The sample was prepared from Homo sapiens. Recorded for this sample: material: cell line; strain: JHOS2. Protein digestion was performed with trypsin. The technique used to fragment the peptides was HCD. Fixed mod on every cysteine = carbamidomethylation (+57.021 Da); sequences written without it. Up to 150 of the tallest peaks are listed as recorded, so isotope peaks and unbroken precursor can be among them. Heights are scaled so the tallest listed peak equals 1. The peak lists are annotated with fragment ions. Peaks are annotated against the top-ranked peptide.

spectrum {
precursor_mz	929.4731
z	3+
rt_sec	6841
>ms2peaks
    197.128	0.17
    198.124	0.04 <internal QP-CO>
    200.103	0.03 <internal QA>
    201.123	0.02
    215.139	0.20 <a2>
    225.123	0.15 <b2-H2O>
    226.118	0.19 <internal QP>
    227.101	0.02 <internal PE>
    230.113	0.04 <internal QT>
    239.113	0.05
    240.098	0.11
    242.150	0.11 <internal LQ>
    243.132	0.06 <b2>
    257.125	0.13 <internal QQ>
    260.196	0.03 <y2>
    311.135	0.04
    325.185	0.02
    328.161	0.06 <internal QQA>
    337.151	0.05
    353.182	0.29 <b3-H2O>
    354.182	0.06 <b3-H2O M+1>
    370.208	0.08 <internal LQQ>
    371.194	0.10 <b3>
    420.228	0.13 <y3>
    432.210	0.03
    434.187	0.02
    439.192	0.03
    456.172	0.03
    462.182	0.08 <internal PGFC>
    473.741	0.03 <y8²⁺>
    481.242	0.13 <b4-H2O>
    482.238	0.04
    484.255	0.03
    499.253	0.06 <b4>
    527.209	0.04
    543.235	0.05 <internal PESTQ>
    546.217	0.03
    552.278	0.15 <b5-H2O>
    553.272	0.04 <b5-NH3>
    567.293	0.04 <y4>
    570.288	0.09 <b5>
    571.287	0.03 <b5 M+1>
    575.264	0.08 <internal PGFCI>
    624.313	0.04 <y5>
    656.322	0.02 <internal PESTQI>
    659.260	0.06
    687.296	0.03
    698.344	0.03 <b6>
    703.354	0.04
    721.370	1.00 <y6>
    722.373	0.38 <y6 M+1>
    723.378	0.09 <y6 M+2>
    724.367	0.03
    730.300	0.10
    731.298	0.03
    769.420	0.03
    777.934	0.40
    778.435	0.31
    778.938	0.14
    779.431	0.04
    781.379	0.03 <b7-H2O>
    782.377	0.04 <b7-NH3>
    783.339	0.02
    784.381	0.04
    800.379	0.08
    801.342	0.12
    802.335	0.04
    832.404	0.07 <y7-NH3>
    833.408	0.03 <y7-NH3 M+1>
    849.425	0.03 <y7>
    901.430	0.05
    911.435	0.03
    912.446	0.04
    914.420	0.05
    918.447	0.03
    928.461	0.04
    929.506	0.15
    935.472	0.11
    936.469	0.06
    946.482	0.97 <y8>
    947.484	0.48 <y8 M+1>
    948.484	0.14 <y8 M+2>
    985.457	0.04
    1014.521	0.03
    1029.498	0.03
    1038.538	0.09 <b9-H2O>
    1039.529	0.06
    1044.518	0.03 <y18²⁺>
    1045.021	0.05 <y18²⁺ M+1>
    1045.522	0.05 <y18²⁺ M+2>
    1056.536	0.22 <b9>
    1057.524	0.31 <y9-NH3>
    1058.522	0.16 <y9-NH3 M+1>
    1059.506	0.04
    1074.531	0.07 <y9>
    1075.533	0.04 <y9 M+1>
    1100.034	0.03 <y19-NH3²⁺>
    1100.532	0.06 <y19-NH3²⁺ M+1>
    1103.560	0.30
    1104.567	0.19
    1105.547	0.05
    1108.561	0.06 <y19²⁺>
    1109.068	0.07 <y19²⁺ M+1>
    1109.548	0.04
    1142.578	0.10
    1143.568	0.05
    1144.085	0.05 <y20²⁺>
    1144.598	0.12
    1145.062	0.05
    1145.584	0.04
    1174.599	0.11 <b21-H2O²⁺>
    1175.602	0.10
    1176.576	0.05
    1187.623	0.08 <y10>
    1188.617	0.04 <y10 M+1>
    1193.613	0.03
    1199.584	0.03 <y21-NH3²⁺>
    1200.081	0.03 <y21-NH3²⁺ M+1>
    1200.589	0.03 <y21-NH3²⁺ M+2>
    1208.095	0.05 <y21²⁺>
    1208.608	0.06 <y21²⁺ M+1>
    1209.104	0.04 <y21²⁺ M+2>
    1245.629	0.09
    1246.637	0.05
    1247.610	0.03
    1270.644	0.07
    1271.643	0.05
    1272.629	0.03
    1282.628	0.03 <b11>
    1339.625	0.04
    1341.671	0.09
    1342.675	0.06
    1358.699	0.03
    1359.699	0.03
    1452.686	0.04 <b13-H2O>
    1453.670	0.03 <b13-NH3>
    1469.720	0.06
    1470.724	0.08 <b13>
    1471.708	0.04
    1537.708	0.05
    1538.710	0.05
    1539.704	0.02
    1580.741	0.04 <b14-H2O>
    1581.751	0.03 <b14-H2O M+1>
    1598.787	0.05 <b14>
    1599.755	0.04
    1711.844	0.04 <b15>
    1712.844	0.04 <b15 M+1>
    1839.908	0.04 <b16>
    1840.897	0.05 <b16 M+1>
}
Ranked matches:
- ELQQAQTTRPESTQIQPQPGFCIK via the M+1 peak | high, 90%
Formula: C119H193N35O40S | Monoisotopic mass: 2784.3865 Da | Explained intensity: 62% | Bonds covered: 17 of 23 | Protein match: PIH1 domain-containing protein 1 (PIH1D1, Q9NWS0) | Location: 34-57 | Species: Homo sapiens | Observed mass: 2785.397 Da (M+1 peak) | Residues the ladder does not order: E1-L2, T7-R9, P10-E11, S12-T13, I23-K24